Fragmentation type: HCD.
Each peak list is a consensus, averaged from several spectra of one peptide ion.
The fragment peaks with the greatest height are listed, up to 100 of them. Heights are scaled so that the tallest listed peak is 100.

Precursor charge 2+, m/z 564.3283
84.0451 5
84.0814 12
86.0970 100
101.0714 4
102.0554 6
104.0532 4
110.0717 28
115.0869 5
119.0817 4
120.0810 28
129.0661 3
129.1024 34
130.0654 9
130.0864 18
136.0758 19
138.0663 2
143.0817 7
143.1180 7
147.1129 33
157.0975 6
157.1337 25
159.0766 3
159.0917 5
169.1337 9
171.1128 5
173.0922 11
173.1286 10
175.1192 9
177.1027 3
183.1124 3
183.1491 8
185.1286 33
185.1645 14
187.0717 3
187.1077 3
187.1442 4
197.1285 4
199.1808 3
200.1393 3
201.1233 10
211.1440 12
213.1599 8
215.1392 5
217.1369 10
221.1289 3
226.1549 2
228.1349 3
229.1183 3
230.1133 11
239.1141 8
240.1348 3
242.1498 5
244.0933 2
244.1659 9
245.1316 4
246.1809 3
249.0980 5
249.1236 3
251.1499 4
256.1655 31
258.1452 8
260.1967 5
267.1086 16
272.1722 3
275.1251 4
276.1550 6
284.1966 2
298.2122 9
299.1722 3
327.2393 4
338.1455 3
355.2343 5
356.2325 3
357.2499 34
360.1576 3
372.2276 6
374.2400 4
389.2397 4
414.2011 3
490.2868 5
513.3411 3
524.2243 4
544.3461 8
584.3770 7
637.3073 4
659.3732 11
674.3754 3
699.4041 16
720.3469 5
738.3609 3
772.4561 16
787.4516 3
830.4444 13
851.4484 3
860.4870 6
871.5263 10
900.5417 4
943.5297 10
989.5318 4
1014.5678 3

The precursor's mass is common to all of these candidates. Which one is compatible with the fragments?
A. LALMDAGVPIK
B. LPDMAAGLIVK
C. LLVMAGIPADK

Option A. Series b and y, matched ions: 11 for A, 4 for B and 2 for C.

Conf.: near certain
Annotation: 147.11 [y1], 260.20 [y2], 357.25 [y3], 513.34 [y5], 584.38 [y6], 699.40 [y7], 830.44 [y8], 943.53 [y9], 1014.57 [y10], 185.13 [b2], 298.21 [b3], 129.10 [y1-18], 130.09 [y1-17], 157.13 [a2], 228.13 [int(AGV)], 244.09 [int(DAG)], 360.16 [int(LMD)], 84.08 [immonium K-17], 86.10 [immonium L/I], 104.05 [immonium M]